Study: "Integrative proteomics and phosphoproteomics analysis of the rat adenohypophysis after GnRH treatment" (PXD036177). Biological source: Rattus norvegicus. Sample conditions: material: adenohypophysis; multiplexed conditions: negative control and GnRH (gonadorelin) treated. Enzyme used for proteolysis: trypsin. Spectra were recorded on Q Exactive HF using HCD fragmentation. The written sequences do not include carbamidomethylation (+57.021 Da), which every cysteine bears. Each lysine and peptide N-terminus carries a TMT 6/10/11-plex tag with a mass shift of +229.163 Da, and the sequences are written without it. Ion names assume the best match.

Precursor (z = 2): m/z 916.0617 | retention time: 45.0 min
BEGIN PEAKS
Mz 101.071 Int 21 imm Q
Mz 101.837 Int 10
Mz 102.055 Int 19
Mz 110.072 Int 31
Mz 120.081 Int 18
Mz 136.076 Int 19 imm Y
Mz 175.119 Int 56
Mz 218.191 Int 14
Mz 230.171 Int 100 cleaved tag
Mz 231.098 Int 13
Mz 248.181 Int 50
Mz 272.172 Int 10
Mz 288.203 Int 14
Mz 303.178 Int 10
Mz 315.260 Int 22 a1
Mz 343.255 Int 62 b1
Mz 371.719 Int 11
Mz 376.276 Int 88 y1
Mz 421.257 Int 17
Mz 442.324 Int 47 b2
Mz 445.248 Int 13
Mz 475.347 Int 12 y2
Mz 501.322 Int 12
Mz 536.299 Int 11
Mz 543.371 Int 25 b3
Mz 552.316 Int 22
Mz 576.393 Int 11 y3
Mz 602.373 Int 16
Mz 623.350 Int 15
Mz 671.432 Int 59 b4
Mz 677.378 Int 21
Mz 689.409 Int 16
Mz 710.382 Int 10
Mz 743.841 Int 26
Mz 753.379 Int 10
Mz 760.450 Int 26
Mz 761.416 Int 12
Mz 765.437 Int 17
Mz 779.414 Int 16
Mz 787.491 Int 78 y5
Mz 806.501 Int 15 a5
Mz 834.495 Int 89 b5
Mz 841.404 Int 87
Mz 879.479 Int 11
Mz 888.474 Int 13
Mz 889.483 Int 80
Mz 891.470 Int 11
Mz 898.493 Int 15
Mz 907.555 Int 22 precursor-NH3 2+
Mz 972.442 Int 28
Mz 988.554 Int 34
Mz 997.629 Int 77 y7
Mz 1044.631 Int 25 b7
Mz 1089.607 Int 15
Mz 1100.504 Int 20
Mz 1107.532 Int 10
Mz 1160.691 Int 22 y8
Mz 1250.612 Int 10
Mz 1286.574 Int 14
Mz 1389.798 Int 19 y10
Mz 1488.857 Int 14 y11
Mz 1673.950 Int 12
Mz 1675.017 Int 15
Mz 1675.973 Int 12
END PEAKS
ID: IVTQYPLPNTVK
Est. probability: 0.99
Mass error: +3.7 ppm
Bonds covered: 9 of 11
Protein's organism: Rattus norvegicus
Observed mass: 1830.109 Da